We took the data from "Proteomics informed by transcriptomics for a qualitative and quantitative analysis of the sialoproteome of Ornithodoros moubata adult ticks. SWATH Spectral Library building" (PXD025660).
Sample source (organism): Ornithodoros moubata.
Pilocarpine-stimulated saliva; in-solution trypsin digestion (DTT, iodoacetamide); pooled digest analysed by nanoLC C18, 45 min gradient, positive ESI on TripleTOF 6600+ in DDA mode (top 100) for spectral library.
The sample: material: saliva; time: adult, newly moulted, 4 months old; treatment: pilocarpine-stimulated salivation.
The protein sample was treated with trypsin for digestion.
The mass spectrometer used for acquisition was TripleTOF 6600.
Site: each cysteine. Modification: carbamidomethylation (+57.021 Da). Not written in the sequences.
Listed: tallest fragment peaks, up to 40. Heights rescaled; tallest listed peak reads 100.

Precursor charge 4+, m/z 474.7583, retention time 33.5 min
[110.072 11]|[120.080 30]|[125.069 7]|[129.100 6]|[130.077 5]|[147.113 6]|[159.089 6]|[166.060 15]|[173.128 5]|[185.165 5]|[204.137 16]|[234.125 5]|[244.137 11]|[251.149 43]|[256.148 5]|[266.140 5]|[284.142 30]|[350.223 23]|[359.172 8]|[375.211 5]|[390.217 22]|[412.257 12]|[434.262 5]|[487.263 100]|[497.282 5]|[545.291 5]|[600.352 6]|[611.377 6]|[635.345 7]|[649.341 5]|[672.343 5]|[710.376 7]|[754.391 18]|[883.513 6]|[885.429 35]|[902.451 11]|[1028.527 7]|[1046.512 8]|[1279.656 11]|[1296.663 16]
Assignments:
* 147.11 = y1+
* 204.14 = y2+
* 390.22 = y3+
* 487.26 = y4+
* 244.14 = y4++
* 600.35 = y5+
* 883.51 = y8+
* 251.15 = b2+
* 350.22 = b3+
* 497.28 = b4+
* 754.39 = b6+
* 885.43 = b7+
* 1296.66 = b11+
* 129.10 = y1-H2O+
* 1279.66 = b11-NH3+
* 256.15 = int. PW-CO
* 284.14 = int. PW
* 412.26 = int. KPSV
* 110.07 = H immonium
* 120.08 = F immonium
Interpretation: IHVFQEMKPSVIPWGK
Posterior probability: 99%
Competing matches: -
Formula: C90H138N22O21S; Mass error: -4.6 ppm; Matched intensity: 75%; Bonds covered: 11 of 15; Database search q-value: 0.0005; Precursor neutral mass: 1895.004 Da